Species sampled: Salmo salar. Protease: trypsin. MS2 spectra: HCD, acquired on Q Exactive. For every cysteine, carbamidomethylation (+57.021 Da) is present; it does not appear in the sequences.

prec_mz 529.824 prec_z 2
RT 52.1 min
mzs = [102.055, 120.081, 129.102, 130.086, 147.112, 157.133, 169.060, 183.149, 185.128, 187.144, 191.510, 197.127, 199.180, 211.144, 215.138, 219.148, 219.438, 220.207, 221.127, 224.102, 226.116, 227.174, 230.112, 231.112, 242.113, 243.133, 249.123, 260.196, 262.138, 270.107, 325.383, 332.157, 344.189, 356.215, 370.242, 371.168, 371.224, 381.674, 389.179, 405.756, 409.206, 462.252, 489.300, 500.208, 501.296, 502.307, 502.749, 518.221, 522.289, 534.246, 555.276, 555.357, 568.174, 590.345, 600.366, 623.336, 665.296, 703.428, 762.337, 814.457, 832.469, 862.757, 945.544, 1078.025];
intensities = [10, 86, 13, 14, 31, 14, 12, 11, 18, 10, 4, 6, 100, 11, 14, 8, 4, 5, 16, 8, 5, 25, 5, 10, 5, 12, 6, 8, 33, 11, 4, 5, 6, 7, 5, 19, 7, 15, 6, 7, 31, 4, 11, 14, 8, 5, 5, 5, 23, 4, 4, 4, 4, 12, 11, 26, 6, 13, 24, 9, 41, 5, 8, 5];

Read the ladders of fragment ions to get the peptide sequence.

The precursor sits at m/z 529.824 with charge 2+, so the neutral mass is 1057.633 Da.

y series, C-terminal end first, starting from the mass of water plus a proton (19.018):
y1 147.112: +128.094 = K
y2 260.196: +113.084 = L/I
y4 489.300: +229.104 = a gap (could be Q + T, in either order)
y5 590.345: +101.045 = T
y6 703.428: +113.083 = L/I
y7 832.469: +129.041 = E
y8 945.544: +113.075 = L/I
From the last y ion up to MH+: 113.10 = L/I

b ions: N-terminus first, starting mass one proton (1.007):
b2 227.174: +226.167 = a gap consistent with L/I + L/I
b3 356.215: +129.041 = E

That gives LLELT[gap 229.104]LK; these steps do not settle the rest. Any L could be I.

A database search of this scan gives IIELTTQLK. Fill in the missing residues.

229.104 Da is TQ, whose residues add up to 229.106.
The peptide's calculated mass is 1057.638 Da.

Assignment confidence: near certain
Fragment assignments:
199.18	a2
832.47	y7
147.11	y1
227.17	b2
130.09	y1-NH3
129.10	y1-H2O
703.43	y6
590.35	y5
489.30	y4
102.06	immonium E
814.46	y7-H2O
260.20	y2
945.54	y8
356.22	b3
371.22	y3-NH3
370.24	y3-H2O